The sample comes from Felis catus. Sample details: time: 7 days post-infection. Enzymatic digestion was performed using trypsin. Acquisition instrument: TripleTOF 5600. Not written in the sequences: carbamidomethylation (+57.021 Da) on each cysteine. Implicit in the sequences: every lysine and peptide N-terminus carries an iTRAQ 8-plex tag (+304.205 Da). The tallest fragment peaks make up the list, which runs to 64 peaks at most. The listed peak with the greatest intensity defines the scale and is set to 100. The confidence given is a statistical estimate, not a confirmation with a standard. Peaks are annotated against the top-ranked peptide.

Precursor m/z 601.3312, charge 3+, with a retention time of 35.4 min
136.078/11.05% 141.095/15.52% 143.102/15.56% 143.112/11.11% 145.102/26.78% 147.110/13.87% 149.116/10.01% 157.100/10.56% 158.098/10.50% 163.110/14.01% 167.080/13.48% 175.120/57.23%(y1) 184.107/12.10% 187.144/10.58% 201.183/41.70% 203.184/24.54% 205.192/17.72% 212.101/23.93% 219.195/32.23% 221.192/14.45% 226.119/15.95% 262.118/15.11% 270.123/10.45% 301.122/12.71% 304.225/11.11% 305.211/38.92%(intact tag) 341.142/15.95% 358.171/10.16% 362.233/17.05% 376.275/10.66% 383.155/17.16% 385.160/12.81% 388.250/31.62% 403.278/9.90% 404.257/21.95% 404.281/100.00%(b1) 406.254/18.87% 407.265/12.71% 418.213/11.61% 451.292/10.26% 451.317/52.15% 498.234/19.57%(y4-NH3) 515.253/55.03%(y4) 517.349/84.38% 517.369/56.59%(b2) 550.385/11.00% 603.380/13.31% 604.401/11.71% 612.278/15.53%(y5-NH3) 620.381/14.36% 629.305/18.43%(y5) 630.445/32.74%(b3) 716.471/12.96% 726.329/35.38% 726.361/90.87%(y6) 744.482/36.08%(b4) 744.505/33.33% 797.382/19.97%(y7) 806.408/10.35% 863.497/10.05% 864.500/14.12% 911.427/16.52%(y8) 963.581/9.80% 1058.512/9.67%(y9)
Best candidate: VLINFNAPNPQDR
Confidence: confident
Modifications: only the fixed ones
Calculated monoisotopic mass: 1800.9789 Da
Mass error: -4.0 ppm
Explained intensity: 38%
Bond coverage: 10 of 12
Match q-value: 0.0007
Source protein: SEC7 domain-containing protein (IQSEC1, A0ABI7WTW2)
Protein's organism: Felis catus
Precursor neutral mass: 1800.972 Da
Residues whose order the peaks leave open: P10-D12